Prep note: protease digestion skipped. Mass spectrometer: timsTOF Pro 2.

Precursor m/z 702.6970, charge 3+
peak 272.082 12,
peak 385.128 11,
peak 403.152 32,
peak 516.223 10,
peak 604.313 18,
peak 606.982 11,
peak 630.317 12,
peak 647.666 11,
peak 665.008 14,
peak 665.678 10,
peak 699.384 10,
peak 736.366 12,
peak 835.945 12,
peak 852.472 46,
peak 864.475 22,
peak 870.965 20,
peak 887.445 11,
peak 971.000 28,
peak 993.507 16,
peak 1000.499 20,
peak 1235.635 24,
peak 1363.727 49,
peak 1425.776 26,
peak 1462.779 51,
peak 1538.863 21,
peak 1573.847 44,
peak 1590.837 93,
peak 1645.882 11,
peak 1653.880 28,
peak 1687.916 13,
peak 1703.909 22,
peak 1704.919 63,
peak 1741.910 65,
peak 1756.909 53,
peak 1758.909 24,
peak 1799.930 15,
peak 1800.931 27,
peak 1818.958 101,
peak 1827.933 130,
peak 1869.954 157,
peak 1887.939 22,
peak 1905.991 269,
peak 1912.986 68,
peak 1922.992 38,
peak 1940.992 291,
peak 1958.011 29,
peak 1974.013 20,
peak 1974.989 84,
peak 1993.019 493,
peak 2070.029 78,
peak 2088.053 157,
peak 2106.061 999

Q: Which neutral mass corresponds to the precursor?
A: The neutral mass is 2105.069 Da, from (m/z − 1.00728) × 3.

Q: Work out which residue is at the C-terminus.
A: F, that is, phenylalanine.

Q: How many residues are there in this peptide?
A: A total of 19 residues.

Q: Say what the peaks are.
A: 736.37 (y7), 864.48 (y8), 993.51 (y9), 1235.64 (y11), 1363.73 (y12), 1462.78 (y13), 1590.84 (y14), 1703.91 (y15), 852.47 (y15^2+), 1818.96 (y16), 1905.99 (y17), 1993.02 (y18), 665.01 (y18^3+), 403.15 (b4), 516.22 (b5), 1000.50 (b9), 1741.91 (b16), 1869.95 (b17), 1940.99 (b18), 971.00 (b18^2+), 1573.85 (y14-NH3), 1800.93 (y16-H2O), 1887.94 (y17-H2O), 1974.99 (y18-H2O), 385.13 (b4-H2O), 1922.99 (b18-H2O), 1912.99 (a18), 2106.06 (prec)

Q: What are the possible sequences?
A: [+42.0106]-ASSDIQVKELEKRASGQAF, probability 99%